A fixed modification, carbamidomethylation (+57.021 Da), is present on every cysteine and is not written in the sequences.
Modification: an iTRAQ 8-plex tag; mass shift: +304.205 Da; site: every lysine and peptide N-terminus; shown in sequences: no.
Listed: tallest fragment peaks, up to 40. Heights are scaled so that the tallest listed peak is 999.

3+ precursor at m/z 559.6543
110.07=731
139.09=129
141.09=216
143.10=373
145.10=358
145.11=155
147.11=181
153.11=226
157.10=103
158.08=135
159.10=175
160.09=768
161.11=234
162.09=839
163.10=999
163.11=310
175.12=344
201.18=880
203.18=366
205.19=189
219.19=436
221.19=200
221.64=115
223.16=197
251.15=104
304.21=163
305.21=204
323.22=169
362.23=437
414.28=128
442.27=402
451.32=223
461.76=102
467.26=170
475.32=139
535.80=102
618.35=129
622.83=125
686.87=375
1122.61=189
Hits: none found
Neutral mass: 1675.941 Da

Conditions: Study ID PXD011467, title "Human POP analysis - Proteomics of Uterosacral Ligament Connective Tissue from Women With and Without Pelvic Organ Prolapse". Taxon: Homo sapiens. Conditions of this sample: material: uterosacral ligament connective tissue. enzyme=trypsin. The instrument was Q Exactive.